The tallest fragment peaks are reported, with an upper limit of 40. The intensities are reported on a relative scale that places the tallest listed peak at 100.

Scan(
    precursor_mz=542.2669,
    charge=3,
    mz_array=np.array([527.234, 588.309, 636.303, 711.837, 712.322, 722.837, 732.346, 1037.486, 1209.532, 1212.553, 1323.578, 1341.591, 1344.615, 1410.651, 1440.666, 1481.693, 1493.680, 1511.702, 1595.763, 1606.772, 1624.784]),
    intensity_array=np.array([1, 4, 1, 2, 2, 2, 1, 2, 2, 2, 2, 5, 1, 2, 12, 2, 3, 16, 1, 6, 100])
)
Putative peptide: LAVEALSSLDGDLAGR with a calcium ion in place of two protons (+37.947 Da) (unlocalised) - 40% / anything else - 60%
Measured neutral mass: 1623.779 Da
Fragment matches:
y6 588.31
y14-H2O++ 711.84
y14-NH3++ 712.32
b10 1037.49
b12 1209.53
y13-H2O 1323.58
y13 1341.59
y14 1440.67
y15-H2O 1493.68
y15 1511.70
parent 1624.78

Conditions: Sample origin: Homo sapiens. The sample: strain: Caco-2; material: cells. Proteins were subjected to digestion with trypsin. MS used: Q Exactive. Charge deconvolution was applied to those fragments whose charge was readable.